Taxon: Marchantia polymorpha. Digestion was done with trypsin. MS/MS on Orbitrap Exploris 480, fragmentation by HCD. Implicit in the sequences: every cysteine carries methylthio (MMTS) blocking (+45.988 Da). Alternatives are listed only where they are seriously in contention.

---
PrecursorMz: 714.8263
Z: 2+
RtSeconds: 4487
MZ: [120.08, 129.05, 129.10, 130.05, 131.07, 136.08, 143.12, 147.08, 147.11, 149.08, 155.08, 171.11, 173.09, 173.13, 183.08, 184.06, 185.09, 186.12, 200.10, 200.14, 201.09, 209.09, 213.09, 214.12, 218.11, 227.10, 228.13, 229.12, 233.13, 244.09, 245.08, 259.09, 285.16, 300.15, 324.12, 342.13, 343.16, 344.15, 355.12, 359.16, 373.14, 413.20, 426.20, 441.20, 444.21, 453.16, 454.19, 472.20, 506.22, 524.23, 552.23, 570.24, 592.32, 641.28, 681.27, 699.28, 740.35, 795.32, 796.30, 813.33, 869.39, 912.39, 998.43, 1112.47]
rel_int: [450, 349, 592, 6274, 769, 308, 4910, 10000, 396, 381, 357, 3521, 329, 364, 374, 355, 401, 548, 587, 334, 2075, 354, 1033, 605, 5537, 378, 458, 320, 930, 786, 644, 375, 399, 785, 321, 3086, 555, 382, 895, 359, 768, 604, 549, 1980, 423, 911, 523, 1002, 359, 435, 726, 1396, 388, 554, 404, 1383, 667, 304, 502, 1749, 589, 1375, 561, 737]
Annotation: [(147.08, "y1 +Q"), (218.11, "y2 +A"), (171.11, "b2 +GL"), (300.15, "b3 +E"), (641.28, "b6 +PDE"), (740.35, "b7 +V"), (869.39, "b8 +E"), (998.43, "b9 +E"), (1112.47, "b10 +N"), (130.05, "y1-NH3"), (200.10, "y2-H2O"), (201.09, "y2-NH3"), (143.12, "a2"), (185.09, "internal PD-CO"), (186.12, "internal NV-CO"), (209.09, "internal EP-H2O"), (213.09, "internal PD"), (214.12, "internal NV"), (227.10, "internal EP"), (229.12, "internal EV"), (244.09, "internal EN"), (245.08, "internal DE"), (259.09, "internal EE"), (285.16, "internal NVA"), (324.12, "internal EPD-H2O"), (342.13, "internal EPD"), (343.16, "internal ENV"), (344.15, "internal DEV"), (355.12, "internal EEN-H2O"), (373.14, "internal EEN"), (441.20, "internal PDEV"), (472.20, "internal VEEN"), (570.24, "internal PDEVE"), (699.28, "internal PDEVEE")]
Best hit: GLEPDEVEENVAQ, very strong
Bonds covered: 9 of 12 | Neutral mass: 1427.638 Da | Stretches of unproven order: G1-L2, P4-E6